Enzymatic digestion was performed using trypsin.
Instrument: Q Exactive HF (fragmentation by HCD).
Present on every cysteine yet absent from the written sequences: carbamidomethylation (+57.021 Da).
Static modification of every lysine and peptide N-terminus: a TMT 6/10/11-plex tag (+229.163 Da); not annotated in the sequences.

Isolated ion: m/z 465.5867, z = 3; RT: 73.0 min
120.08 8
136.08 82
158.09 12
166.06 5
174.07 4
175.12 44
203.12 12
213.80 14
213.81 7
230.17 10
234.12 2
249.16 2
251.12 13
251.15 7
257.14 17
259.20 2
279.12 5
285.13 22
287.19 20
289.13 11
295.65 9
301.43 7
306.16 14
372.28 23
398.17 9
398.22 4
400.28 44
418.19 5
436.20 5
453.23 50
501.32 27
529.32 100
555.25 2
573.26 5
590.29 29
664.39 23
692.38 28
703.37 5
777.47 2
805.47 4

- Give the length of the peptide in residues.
  9 residues in total.

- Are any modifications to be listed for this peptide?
  No, none to report.

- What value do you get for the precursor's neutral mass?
  Neutral mass: 1393.738 Da; formula: (m/z − 1.00728) × 3.

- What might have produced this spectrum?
  #1 GLEYLHFMR [99%]

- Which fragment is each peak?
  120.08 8 imm F
136.08 82 imm Y
158.09 12 y_1-17
166.06 5 n/a
174.07 4 n/a
175.12 44 y_1
203.12 12 n/a
213.80 14 n/a
213.81 7 n/a
230.17 10 cleaved tag
234.12 2 n/a
249.16 2 n/a
251.12 13 int. FM-28
251.15 7 int. LH
257.14 17 int. HF-28
259.20 2 a_1
279.12 5 int. FM
285.13 22 int. HF
287.19 20 b_1
289.13 11 y_2-17
295.65 9 y_4^2
301.43 7 n/a
306.16 14 y_2
372.28 23 a_2
398.17 9 n/a
398.22 4 int. LHF
400.28 44 b_2
418.19 5 n/a
436.20 5 y_3-17
453.23 50 y_3
501.32 27 a_3
529.32 100 b_3
555.25 2 n/a
573.26 5 y_4-17
590.29 29 y_4
664.39 23 a_4
692.38 28 b_4
703.37 5 y_5
777.47 2 a_5
805.47 4 b_5

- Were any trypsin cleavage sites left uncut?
  No.